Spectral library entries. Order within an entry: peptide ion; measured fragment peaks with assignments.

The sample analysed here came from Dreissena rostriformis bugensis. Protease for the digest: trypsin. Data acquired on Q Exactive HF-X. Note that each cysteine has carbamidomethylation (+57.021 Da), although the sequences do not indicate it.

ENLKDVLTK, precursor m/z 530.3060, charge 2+
101.07:6
102.06:13 a1
104.05:7
110.07:23
120.08:22
129.10:74 y1-H2O
130.09:26 y1-NH3
136.08:25
141.07:13
143.12:24
147.11:43 y1
159.08:17
171.11:14
173.13:6
175.12:12
187.07:41
187.14:6
199.07:7
201.12:6
204.13:7
212.10:9
215.14:5
216.10:6 a2
226.08:15 b2-H2O
226.12:6
226.16:7
230.11:7
230.15:10 y2-H2O
244.09:24 b2
244.17:19
248.16:31 y2
258.11:63
301.19:30
311.17:23
329.18:9 a3
357.18:9 b3
361.24:10 y3
432.23:16
456.28:6 LKDV internal
460.31:10 y4
465.78:7 y8^2
499.28:7
521.30:30 precursor-H2O^2
525.30:6
533.27:28
575.34:20 y5
582.29:12 b5-H2O
600.30:7 b5
632.34:30
681.35:10
699.37:6 b6
703.38:100
714.36:8
716.36:6
757.40:5
785.39:10
794.44:6 b7-H2O
802.45:22
816.52:12 y7
831.45:9
856.47:7
873.49:11
874.48:6
884.46:9
Match probability: 0.99

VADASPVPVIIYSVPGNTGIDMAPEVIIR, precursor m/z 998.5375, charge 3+
120.08:100
129.10:27
136.08:32 imm Y
169.10:38
171.11:16 b2
175.12:17 y1
185.16:48
197.13:28
212.10:16
213.09:18
213.16:44
261.16:45
263.14:40
269.12:24 PGN internal
286.14:20 b3
310.21:24 PVI internal
316.17:26
327.13:21
327.20:32
332.16:20
346.18:16
423.29:26 PVII internal
444.21:16 b5
477.23:67
512.28:21
530.30:15
541.26:18 b6
548.24:16
576.30:16
640.33:29 b7
641.33:16
655.30:20
658.35:16
661.32:28
662.29:15
726.45:63 y6
775.36:20
776.41:22
783.41:15 y15-NH3^2
791.91:58 y15^2
797.49:37 y7
826.39:24
836.45:19 b9
847.45:15
857.40:16
874.43:24
918.46:15
928.53:47 y8
949.52:21 b10
987.51:47
1019.52:26
1043.55:58 y9
1132.54:23
1155.61:29
1179.57:25
1190.56:22
1213.66:37 y11
1229.57:15
1230.07:24
1238.58:71
1316.63:21
1387.66:23
1582.83:74 y15
1584.85:24
Match probability: 0.99

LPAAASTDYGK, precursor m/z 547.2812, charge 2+
101.07:15
102.06:29
104.05:14
110.07:26
112.09:11
115.09:12
120.08:17
129.10:100 y1-H2O
130.09:21 y1-NH3
136.08:42 imm Y
141.10:35
145.06:11
147.11:36 y1
157.13:27
169.10:47
173.06:22
173.09:14
173.13:27
175.12:61
183.15:26 a2
185.13:17
201.09:18
201.12:24
204.13:21 y2
210.03:17
211.14:26 b2
240.13:35 PAA internal
272.17:23
282.18:13 b3
287.10:11
302.10:21
304.16:14
311.17:17 PAAA internal
367.20:41 y3
425.54:38
459.14:33
482.23:11 y4
490.74:56 y10^2
497.25:16
498.78:28
614.28:16
619.95:14
622.20:31
631.32:11
662.97:21
663.29:12
670.30:30 y6
672.30:16
678.31:13
686.64:33
686.98:20
692.32:17
692.65:14
694.36:19
721.27:14
725.40:16
741.34:38 y7
792.31:18
812.38:70 y8
883.42:69 y9
892.42:26
914.41:15
980.46:17 y10
993.47:10
Match probability: 0.99

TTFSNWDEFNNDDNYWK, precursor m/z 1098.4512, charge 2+
120.08:100 imm F
126.06:35
129.10:35 y1-H2O
130.09:25 y1-NH3
136.08:28 imm Y
138.05:43
140.59:10
147.11:28 y1
157.96:9
159.09:51 imm W
168.07:28
171.07:12
175.11:14 a2
175.12:14
185.09:36 b2-H2O
187.14:12
203.10:32 b2
204.09:72
210.03:12
233.13:11
249.12:13 TF internal
261.12:16
261.16:11
275.17:17
285.09:12
301.13:13 NW internal
332.16:48 b3-H2O
333.19:43 y2
349.15:27 FSN internal
380.16:12
390.99:11
409.35:24
409.40:14
496.25:16 y3
533.23:16 b5-H2O
534.22:14 b5-NH3
610.30:32 y4
674.30:11
720.29:13 b6-NH3
725.33:23 y5
756.83:13
942.46:23
954.40:30 y7
1068.45:50 y8
1069.44:25
1081.55:14
1215.49:30 y9
1344.53:16 y10
1345.55:23 y10 isotope
1459.57:44 y11
1460.54:17
1646.69:14
Match probability: 0.99

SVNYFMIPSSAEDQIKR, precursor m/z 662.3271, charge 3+
101.07:9 imm Q
102.05:5 imm E
104.05:12 imm M
110.07:16
114.09:5
120.08:34 imm F
129.10:22
130.09:8
136.08:23 imm Y
143.12:7
147.11:12
157.10:5 PS-CO internal
159.09:14
159.11:71 a2
173.13:8
175.09:8
175.12:20 y1
183.15:5
185.09:7 PS internal
187.09:5
187.11:27 b2
187.14:10
200.14:5 y3-NH3^2
201.12:13
203.08:16
203.12:7
210.03:7
214.12:6 VN internal
215.14:8
217.14:10
228.13:6
233.09:6
244.17:6
250.12:30 NY-CO internal
278.11:14 NY internal
279.12:22 FM internal
283.14:8 b3-H2O
301.15:24 b3
311.14:21 YF internal
404.21:5
408.16:7
409.86:5
425.18:33 NYF internal
473.75:8 y8^2
517.27:8 y9^2
544.36:13 y4
565.79:61 y10^2
598.35:10
622.34:7 y11^2
622.84:8 y11^2 isotope
659.38:6 y5
666.88:7
752.36:9
788.42:11 y6
859.46:7 y7
924.40:12
946.49:17 y8
1008.52:10
1033.52:19 y9
1034.51:8
1110.48:8
1113.55:5 y10-NH3
1130.58:100 y10
1243.65:7 y11
Match probability: 0.90